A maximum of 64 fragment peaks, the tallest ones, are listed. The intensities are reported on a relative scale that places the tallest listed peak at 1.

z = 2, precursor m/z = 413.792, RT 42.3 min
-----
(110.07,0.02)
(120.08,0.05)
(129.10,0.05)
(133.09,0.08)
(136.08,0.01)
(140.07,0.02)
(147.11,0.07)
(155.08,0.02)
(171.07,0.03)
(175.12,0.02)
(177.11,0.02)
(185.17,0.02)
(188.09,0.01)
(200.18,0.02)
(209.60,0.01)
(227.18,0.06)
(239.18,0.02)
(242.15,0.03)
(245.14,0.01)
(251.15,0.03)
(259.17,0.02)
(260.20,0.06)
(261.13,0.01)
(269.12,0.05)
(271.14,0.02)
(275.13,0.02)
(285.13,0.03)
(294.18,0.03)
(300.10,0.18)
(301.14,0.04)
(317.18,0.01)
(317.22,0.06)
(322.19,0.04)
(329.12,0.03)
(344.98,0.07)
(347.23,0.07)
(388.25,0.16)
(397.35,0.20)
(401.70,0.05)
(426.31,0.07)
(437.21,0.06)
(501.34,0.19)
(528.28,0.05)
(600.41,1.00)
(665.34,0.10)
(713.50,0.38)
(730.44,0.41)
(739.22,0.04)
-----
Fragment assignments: y1+ +K at 147.11; y2+ +L at 260.20; y3+ +G at 317.22; y4+ +A at 388.25; y5+ +L at 501.34; y6+ +V at 600.41; y7+ +I at 713.50; b2+ +II at 227.18; y1-H2O+ at 129.10; internal-LAG at 242.15
Leading candidate: IIVLAGLK
Chance of being right: 0.99
Other contenders: none
Modifications: none
Elemental formula: C40H75N9O9
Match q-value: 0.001
Precursor neutral mass: 825.569 Da
Stretches of unproven order: none

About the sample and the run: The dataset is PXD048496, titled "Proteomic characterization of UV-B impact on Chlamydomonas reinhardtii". The biological material was derived from Chlamydomonas reinhardtii. Sample conditions: material: cells, membrane-enriched pellet; treatment: UV-B; time: 16 h; medium: High Salt Medium. Cleaved with trypsin. Which instrument? Q Exactive HF.